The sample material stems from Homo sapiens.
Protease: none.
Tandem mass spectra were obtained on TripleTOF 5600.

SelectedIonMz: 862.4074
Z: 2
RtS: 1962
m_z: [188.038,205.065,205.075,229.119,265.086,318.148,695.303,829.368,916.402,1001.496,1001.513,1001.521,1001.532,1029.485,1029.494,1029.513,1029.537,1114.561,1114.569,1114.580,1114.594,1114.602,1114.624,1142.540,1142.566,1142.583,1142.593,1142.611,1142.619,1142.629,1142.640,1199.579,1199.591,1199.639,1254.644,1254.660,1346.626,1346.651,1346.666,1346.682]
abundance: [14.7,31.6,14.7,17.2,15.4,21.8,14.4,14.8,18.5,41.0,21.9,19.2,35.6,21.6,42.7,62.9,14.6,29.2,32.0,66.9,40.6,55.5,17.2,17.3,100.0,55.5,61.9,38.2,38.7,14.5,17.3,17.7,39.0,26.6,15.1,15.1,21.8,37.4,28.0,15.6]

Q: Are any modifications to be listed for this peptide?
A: Yes, list acetylation on the N-terminus and oxidation on M12.

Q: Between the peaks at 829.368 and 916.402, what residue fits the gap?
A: Gap: 87.034 | Match: serine (S) | Residue mass: 87.032

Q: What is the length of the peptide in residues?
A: Its length is 15 residues.

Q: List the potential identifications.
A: (ac)-SNTQAERSIIGM(ox)IDM - near certain, 98%

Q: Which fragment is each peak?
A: 265.086 y2, 695.303 y6, 829.368 b7, 916.402 b8, 1001.496 a9, 1029.494 b9, 1114.580 a10, 1142.583 b10, 1199.591 b11, 1346.626 b12

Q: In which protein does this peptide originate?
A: Protein S100-A7A (S100A7A, Q86SG5), residues 2 to 16 (not unique: other genes encoding it, 1).